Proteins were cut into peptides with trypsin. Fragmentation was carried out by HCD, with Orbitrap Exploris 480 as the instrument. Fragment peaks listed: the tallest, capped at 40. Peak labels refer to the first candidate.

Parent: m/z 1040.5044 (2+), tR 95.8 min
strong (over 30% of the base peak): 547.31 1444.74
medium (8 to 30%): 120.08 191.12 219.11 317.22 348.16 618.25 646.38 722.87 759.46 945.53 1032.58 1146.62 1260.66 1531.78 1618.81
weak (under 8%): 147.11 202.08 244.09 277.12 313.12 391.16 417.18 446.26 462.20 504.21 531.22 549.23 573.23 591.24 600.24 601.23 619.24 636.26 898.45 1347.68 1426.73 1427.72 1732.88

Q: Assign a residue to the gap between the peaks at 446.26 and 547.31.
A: Delta = 101.05; match: threonine (T) (residue mass 101.05).

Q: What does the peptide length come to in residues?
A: 19 residues.

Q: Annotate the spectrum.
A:
120.08,imm(F)
147.11,y1
191.12,a2
202.08,NS internal
219.11,b2
244.09,EN internal
277.12,FE internal
317.22,y3
348.16,b3
391.16,FEN internal
446.26,y4
462.20,b4
531.22,b5-H2O
547.31,y5
549.23,b5
618.25,b6-H2O
619.24,b6-NH3
636.26,b6
646.38,y6
722.87,y13(2+)
759.46,y7
945.53,y8
1032.58,y9
1146.62,y10
1260.66,y11
1347.68,y12
1426.73,y13-H2O
1427.72,y13-NH3
1444.74,y13
1531.78,y14
1618.81,y15

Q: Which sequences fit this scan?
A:
* AFENSSPSNNSWLVTEGIK - secure

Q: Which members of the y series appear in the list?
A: y1, y3, y4, y5, y6, y7, y8, y9, y10, y11, y12, y13, y14 and y15.

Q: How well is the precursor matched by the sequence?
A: m/z (calc) = 1040.5027; error = +1.6 ppm.

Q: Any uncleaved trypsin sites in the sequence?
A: None.

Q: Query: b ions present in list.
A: b2, b3, b4, b5 and b6.